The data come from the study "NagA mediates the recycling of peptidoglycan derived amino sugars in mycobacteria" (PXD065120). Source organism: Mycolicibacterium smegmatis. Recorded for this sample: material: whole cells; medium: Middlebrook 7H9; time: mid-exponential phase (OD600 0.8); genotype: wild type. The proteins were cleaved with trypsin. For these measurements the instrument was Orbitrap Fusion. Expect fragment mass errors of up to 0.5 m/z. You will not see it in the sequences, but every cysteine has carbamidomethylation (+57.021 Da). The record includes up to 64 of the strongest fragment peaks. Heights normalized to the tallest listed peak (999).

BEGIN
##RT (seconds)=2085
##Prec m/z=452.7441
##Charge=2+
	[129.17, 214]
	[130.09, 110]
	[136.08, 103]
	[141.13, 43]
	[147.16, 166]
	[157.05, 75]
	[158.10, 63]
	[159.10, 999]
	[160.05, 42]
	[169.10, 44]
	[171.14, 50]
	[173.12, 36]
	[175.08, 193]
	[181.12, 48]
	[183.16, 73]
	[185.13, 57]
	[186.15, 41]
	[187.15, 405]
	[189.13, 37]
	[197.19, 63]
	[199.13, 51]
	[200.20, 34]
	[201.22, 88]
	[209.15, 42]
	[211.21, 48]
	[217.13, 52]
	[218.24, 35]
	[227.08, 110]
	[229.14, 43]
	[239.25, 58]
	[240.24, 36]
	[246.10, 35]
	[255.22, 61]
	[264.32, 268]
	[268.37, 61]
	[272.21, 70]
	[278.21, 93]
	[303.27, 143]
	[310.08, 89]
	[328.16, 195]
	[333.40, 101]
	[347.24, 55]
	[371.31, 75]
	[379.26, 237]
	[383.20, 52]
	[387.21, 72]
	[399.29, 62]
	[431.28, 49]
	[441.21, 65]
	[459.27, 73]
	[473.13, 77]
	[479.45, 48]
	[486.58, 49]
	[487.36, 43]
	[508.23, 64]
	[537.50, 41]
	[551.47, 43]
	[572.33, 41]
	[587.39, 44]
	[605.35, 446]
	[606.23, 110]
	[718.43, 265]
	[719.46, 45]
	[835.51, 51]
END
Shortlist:
1. SVLPETMK, 99%
Precursor error: +0.1 ppm
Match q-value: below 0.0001
Observed mass: 903.474 Da
Stretches of unproven order: S1-V2, P4-E5
Peak assignments:
| m/z | ion |
|---|---|
| 129.17 | y1-H2O |
| 147.16 | y1 |
| 159.10 | a2 |
| 169.10 | b2-H2O |
| 187.15 | b2 |
| 272.21 | a3 |
| 278.21 | y2 |
| 303.27 | y5^2+ |
| 379.26 | y3 |
| 587.39 | y5-H2O |
| 605.35 | y5 |
| 606.23 | y5 13C |
| 718.43 | y6 |
| 719.46 | y6 13C |